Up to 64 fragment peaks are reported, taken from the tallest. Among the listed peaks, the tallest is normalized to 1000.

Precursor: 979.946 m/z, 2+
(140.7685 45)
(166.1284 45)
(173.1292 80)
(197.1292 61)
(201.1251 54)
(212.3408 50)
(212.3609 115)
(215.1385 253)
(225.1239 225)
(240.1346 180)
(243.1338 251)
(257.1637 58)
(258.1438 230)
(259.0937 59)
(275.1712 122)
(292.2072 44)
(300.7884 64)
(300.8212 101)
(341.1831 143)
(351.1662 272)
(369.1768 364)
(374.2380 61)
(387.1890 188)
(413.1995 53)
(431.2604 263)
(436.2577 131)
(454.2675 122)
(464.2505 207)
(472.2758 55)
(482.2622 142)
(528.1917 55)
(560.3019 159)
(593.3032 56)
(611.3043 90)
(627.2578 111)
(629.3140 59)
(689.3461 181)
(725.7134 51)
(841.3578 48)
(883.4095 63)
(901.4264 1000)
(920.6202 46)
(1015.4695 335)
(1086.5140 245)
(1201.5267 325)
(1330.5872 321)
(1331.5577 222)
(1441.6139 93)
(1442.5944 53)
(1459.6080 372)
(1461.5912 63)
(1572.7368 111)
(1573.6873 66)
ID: ELGSLEEDANPDEEGVQK (confidence 0.99)
Elemental formula: C80H127N21O36; Backbone bonds with an ion: 13 of 17; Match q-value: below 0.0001; From protein: Protein canopy homolog 3 (Cnpy3, G3V828); Position in protein: 332-349; Taxon: Rattus norvegicus; Measured neutral mass: 1957.877 Da
Fragment ions:
(140.7685 45) "unknown"
(166.1284 45) "unknown"
(173.1292 80) "internal SL-CO"
(197.1292 61) "unknown"
(201.1251 54) "internal SL"
(212.3408 50) "unknown"
(212.3609 115) "unknown"
(215.1385 253) "a2+"
(225.1239 225) "b2-H2O+"
(240.1346 180) "unknown"
(243.1338 251) "b2+"
(257.1637 58) "unknown"
(258.1438 230) "y2-NH3+"
(259.0937 59) "internal EE"
(275.1712 122) "y2+"
(292.2072 44) "unknown"
(300.7884 64) "unknown"
(300.8212 101) "unknown"
(341.1831 143) "unknown"
(351.1662 272) "unknown"
(369.1768 364) "b4-H2O+"
(374.2380 61) "y3+"
(387.1890 188) "b4+"
(413.1995 53) "unknown"
(431.2604 263) "y4+"
(436.2577 131) "unknown"
(454.2675 122) "unknown"
(464.2505 207) "unknown"
(472.2758 55) "unknown"
(482.2622 142) "b5-H2O+"
(528.1917 55) "internal PDEEG"
(560.3019 159) "y5+"
(593.3032 56) "unknown"
(611.3043 90) "b6-H2O+"
(627.2578 111) "internal PDEEGV"
(629.3140 59) "b6+"
(689.3461 181) "y6+"
(725.7134 51) "unknown"
(841.3578 48) "unknown"
(883.4095 63) "y8-H2O+"
(901.4264 1000) "y8+"
(920.6202 46) "unknown"
(1015.4695 335) "y9+"
(1086.5140 245) "y10+"
(1201.5267 325) "y11+"
(1330.5872 321) "y12+"
(1331.5577 222) "unknown"
(1441.6139 93) "y13-H2O+"
(1442.5944 53) "y13-NH3+"
(1459.6080 372) "y13+"
(1461.5912 63) "unknown"
(1572.7368 111) "unknown"
(1573.6873 66) "unknown"

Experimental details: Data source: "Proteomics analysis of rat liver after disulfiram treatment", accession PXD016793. The sample derives from Rattus norvegicus. Sample details: strain: Sprague-Dawley; material: liver; treatment: none (standard diet alone); dose: 0 mg/kg body weight; medium: standard diet; time: 12 weeks. Protein cleavage by trypsin. Acquired on Q Exactive with HCD.